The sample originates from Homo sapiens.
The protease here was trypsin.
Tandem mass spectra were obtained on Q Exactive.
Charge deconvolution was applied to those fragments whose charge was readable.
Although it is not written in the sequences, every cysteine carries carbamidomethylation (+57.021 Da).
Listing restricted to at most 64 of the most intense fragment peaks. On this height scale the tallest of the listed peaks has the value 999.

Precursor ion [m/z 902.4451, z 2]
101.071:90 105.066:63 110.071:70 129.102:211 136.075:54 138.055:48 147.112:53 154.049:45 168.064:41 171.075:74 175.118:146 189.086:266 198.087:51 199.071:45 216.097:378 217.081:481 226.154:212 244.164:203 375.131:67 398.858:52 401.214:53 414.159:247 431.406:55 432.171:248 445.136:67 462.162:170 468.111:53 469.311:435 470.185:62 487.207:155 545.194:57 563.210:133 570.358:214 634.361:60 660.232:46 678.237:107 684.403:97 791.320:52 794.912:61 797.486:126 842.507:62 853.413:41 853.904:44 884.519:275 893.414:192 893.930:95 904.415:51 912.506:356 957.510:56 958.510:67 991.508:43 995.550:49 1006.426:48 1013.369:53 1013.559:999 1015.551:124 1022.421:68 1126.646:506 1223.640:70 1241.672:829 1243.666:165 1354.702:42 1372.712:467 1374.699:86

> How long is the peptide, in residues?
Number of residues: 16.

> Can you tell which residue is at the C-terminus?
Lysine, K.

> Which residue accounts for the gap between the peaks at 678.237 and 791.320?
The gap is 113.083, which matches leucine or isoleucine (L/I), residue mass 113.084.

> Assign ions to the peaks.
147.112 = y1+ +K; 244.164 = y2+ +P; 469.311 = y4+ +PK; 570.358 = y5+ +T; 684.403 = y6+ +N; 797.486 = y7+ +I; 912.506 = y8+ +D; 1013.559 = y9+ +T; 1126.646 = y10+ +I; 1241.672 = y11+ +D; 1372.712 = y12+ +M; 217.081 = b2+ +SE; 432.171 = b4+ +SQ; 563.210 = b5+ +M; 678.237 = b6+ +D; 791.320 = b7+ +I; 129.102 = y1-H2O+; 226.154 = y2-H2O+; 995.550 = y9-H2O+; 1354.702 = y12-H2O+; 199.071 = b2-H2O+; 414.159 = b4-H2O+; 660.232 = b6-H2O+; 189.086 = a2+; 893.930 = prec-NH3++; 198.087 = internal-SQ-H2O; 216.097 = internal-SQ; 375.131 = internal-QMD; 462.162 = internal-SQMD; 101.071 = imm. Q

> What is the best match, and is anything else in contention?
{"SESQMDITDINTPKPK": "confident, 99%"}

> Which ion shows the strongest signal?
At m/z 1013.559: y9+, corresponding to the last 9 residues (TDINTPKPK), charge 1+.

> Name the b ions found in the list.
b2, b4, b5, b6 and b7.